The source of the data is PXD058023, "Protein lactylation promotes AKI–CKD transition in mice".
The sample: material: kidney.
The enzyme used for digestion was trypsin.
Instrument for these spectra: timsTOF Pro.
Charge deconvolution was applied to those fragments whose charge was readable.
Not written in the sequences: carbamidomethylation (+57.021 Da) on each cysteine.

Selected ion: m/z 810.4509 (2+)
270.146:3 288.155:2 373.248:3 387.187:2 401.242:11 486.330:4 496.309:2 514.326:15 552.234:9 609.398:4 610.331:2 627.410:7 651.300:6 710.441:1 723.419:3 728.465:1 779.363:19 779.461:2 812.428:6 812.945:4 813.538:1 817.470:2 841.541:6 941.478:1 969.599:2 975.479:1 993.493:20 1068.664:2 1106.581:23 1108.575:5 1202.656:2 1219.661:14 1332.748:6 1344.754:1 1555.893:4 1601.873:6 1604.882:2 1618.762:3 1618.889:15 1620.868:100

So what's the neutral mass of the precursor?
1618.887 Da, i.e. (m/z − 1.00728) × 2.

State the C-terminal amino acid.
K, that is, lysine.

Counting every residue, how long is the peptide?
Number of residues: 13.

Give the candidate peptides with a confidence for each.
1) SSLIILK(+86.04)QVM(+15.99)EEK, probability 90%

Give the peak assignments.
b3-H2O at 270.146, b3 at 288.155, a4 at 373.248, y3-H2O at 387.187, b4 at 401.242, a5 at 486.330, b5-H2O at 496.309, b5 at 514.326, y4 at 552.234, b6-H2O at 609.398, y9++ at 610.331, b6 at 627.410, y5 at 651.300, y11++ at 723.419, y6 at 779.363, b7 at 841.541, b8 at 969.599, y7-H2O at 975.479, y7 at 993.493, b9 at 1068.664, y8 at 1106.581, y9 at 1219.661, y10 at 1332.748, b11 at 1344.754

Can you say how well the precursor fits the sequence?
Theoretical m/z = 810.4499, thus error = +1.3 ppm.